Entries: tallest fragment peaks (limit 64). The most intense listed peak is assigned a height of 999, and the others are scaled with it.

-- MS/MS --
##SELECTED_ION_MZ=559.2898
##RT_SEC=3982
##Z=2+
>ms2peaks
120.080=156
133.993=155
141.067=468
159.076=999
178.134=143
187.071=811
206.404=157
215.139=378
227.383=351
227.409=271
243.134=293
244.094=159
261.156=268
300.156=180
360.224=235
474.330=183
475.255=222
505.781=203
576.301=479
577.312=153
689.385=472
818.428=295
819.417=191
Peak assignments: y2 = 261.156 | y3 = 360.224 | y4 = 475.255 | y5 = 576.301 | y6 = 689.385 | y7 = 818.428 | b2 = 187.071 | b3 = 300.156 | a2 = 159.076 | internal IT = 215.139 | internal EL = 243.134
Best match: GELEITDVNK (prob. 99%)
Formula: C47H80N12O19; Precursor error: -1.1 ppm; Matched intensity: 64%; Bonds covered: 7 of 9; Precursor neutral mass: 1116.565 Da

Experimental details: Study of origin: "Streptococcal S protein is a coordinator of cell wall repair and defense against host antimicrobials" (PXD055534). Material from Streptococcus pneumoniae D39 was analysed. Recorded for this sample: strain: D39; material: cell lysate; medium: C+Y medium; time: exponential phase (OD600 0.2); extract: GFP-Trap pull-down. The proteins were cleaved with trypsin. Measurements were performed with Orbitrap Exploris 480 as the instrument.